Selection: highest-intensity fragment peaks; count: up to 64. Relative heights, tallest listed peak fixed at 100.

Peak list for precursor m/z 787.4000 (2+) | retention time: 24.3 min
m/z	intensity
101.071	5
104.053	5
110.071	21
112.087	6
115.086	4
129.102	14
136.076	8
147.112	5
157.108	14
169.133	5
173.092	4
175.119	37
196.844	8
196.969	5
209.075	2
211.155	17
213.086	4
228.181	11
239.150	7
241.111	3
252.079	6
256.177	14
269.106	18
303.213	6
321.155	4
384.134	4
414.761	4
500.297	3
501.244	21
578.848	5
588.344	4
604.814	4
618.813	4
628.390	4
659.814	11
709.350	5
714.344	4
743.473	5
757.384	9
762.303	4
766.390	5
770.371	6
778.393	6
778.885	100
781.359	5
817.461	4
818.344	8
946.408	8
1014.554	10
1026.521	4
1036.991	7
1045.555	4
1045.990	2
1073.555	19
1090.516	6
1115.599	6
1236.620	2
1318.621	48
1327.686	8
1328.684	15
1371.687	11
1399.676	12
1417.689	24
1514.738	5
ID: RVPFKQGMEYYR (99%)
Mods: none
Calculated mass: 1572.7871 Da
Precursor error: -1.1 ppm
Intensity explained: 61%
Bonds covered: 8 of 11
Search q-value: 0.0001
Protein match: Acylamino-acid-releasing enzyme (APEH, P13798)
Protein positions: 677-688
Protein's organism: Homo sapiens
Observed mass: 1572.785 Da
Interpreted peaks: 101.071 is Q immonium, 104.053 is M immonium, 112.087 is R-NH3 immonium, 136.076 is Y immonium, 157.108 is y1-H2O, 175.119 is y1, 228.181 is a2, 239.150 is b2-NH3, 256.177 is b2, 321.155 is y2-NH3, 500.297 is b4, 501.244 is y3, 618.813 is b10²⁺, 628.390 is b5, 659.814 is y10²⁺, 709.350 is y11²⁺, 778.393 is precursor-H2O²⁺, 778.885 is precursor-NH3²⁺, 818.344 is y6, 946.408 is y7, 1045.555 is a9, 1073.555 is b9, 1236.620 is b10, 1318.621 is y10, 1371.687 is a11, 1399.676 is b11, 1417.689 is y11

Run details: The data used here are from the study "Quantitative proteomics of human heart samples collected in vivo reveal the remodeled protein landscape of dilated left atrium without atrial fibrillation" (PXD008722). The sample analysed here came from Homo sapiens. Conditions of this sample: material: right atrium biopsy; clinical group: mitral valve regurgitation; fraction: 12. The proteins were cleaved with trypsin. Instrument: Q Exactive; fragmentation: HCD.